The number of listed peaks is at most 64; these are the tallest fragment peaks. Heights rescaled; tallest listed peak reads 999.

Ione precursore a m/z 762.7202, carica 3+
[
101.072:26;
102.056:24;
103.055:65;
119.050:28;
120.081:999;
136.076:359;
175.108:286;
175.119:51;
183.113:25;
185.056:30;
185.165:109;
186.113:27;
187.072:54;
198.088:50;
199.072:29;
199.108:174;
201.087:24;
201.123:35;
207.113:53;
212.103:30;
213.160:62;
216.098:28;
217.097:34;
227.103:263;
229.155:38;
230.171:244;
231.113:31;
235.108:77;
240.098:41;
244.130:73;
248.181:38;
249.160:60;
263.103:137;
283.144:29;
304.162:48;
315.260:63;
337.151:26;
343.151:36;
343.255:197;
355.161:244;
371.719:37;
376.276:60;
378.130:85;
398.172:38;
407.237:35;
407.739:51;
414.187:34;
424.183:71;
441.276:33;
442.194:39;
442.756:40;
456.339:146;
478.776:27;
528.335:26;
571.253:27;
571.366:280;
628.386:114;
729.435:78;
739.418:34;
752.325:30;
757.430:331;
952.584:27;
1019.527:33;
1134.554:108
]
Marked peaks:
- 175.108: y2
- 343.255: b1
- 456.339: b2
- 571.366: b3
- 628.386: b4
- 757.430: b5
- 1019.527: b7
- 1134.554: b8
- 739.418: b5-H2O
- 315.260: a1
- 729.435: a5
- 185.165: int. LV-CO
- 187.072: int. GE
- 198.088: int. QS-H2O
- 199.108: int. PE-CO
- 207.113: int. SF-CO
- 213.160: int. LV
- 216.098: int. QS
- 217.097: int. SF-H2O
- 227.103: int. PE
- 235.108: int. SF
- 263.103: int. FD
- 337.151: int. PEQ-H2O
- 355.161: int. PEQ
- 378.130: int. FDD
- 398.172: int. SFY
- 442.194: int. PEQS
- 752.325: int. PEQSFY
- 101.072: imm. Q
- 102.056: imm. E
- 120.081: imm. F
- 136.076: imm. Y
- 230.171: cleaved tag
What it could be: {"(+229.16)-LLDGEFDDLPEQSFYLVG": "90%"}
Elemental formula: C103[13C]4H157N20[15N]O34
Monoisotopic mass: 2285.1306 Da
Mass error: +3.6 ppm
Matched intensity: 80%
Cleavages seen: 8 of 17
Source protein: ATP synthase subunit beta, chloroplastic (atpB, Q4G3C8)
Residues: 444-461
Protein's organism: Emiliania huxleyi
Neutral mass: 2285.139 Da
Cleavage: one end was not made by the enzyme
Order not shown by the fragments: F6-D7, L9-L16, V17-G18

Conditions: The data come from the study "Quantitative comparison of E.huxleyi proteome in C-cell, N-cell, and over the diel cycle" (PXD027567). This one is from Emiliania huxleyi. Proteolysis was carried out with trypsin. The measurements used Q Exactive HF as the mass spectrometer and HCD for fragmentation.